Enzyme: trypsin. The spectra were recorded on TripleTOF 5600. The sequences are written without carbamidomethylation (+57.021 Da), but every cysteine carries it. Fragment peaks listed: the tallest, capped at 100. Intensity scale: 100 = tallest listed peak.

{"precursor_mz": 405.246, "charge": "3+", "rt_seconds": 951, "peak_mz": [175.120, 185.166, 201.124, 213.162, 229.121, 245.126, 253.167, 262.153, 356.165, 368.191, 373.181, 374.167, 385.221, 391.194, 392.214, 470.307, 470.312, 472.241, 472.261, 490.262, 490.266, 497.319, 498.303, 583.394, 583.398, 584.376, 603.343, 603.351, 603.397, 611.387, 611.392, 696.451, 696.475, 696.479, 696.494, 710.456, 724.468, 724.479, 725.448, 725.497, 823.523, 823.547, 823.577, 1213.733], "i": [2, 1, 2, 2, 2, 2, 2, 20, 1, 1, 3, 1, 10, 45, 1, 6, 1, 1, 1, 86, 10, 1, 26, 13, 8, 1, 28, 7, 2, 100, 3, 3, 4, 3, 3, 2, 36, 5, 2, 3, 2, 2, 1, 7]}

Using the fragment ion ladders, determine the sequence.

At charge 3+, a precursor m/z of 405.246 gives a neutral mass of 1212.716 Da.

y series read C-terminus first; origin at water plus a proton (19.018):
y1 175.120: +156.102 = R
y2 262.153: +87.033 = S
y3 391.194: +129.041 = E
y4 490.262: +99.068 = V
y5 603.343: +113.081 = L/I
Subtracting the last y ion from MH+: 610.38 = unidentified residues

The b series goes from the N-terminus, and its starting value is a proton (1.007):
b ion 385.221: +384.214 = unidentified residues
b ion 498.303: +113.082 = L/I
b ion 611.387: +113.084 = L/I
b ion 724.468: +113.081 = L/I
b ion 823.547: +99.079 = V
Gap between the last b ion and the whole peptide (MH+, less water): 372.17 = tentatively W + W

The steps fix [gap 384.214]LLLVESR, where a mass stands for residues that they leave open. L is written for L/I.

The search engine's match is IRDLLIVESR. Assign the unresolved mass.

384.214: IRD, 384.212 by calculation
Total: 1212.719 Da calculated, 1212.716 Da from the precursor.

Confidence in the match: near certain, 99%
Annotation: y1 = 175.120, int IV-CO = 185.166, int DL-CO = 201.124, int IV = 213.162, int DL = 229.121, y2-NH3 = 245.126, b2-NH3 = 253.167, y2 = 262.153, b3-NH3 = 368.191, y3-H2O = 373.181, y3-NH3 = 374.167, b3 = 385.221, y3 = 391.194, a4 = 470.307, y4 = 490.262, b4 = 498.303, a5 = 583.394, y5 = 603.343, b5 = 611.387, a6 = 696.475, b6 = 724.468, b7 = 823.547, p = 1213.733